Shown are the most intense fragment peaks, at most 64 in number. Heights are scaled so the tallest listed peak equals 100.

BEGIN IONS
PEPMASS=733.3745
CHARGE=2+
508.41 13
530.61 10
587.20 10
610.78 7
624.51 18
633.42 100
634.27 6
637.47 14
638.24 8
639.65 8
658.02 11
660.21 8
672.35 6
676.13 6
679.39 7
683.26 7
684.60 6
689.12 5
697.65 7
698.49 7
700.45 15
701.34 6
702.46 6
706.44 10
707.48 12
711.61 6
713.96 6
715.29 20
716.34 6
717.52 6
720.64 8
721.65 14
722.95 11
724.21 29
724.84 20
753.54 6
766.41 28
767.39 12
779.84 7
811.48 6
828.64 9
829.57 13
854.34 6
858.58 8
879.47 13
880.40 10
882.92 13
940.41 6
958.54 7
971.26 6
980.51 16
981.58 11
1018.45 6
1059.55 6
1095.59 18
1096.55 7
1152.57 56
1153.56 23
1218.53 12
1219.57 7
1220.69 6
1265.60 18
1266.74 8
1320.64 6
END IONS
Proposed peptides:
- AELGDTLEEFLTK - 0.99
PTMs: none
Calculated monoisotopic mass: 1464.7348 Da
Precursor error: -0.2 ppm
Intensity explained: 59%
Protein: Sedoheptulose-1,7-bisphosphatase, chloroplastic (KP509_06G067900, A0A8T2ULA7)
Protein positions: 75-87
Protein's organism: Ceratopteris richardii
Precursor neutral mass: 1464.734 Da
Fragment annotation:
| m/z | ion |
|---|---|
| 508.41 | y4 |
| 587.20 | b6 |
| 633.42 | y11++ |
| 637.47 | y5 |
| 672.35 | a7 |
| 700.45 | b7 |
| 701.34 | b7 iso1 |
| 724.21 | prec-H2O++ |
| 766.41 | y6 |
| 767.39 | y6 iso1 |
| 811.48 | b8-H2O |
| 829.57 | b8 |
| 879.47 | y7 |
| 880.40 | y7 iso1 |
| 940.41 | b9-H2O |
| 958.54 | b9 |
| 980.51 | y8 |
| 981.58 | y8 iso1 |
| 1095.59 | y9 |
| 1096.55 | y9 iso1 |
| 1152.57 | y10 |
| 1153.56 | y10 iso1 |
| 1218.53 | b11 |
| 1219.57 | b11 iso1 |
| 1265.60 | y11 |
| 1266.74 | y11 iso1 |

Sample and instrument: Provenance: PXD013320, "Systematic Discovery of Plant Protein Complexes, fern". Biological source: Ceratopteris richardii. Protein cleavage by trypsin. The spectra were recorded on Orbitrap Fusion. Low-resolution MS/MS; allow 0.5 m/z on fragment masses.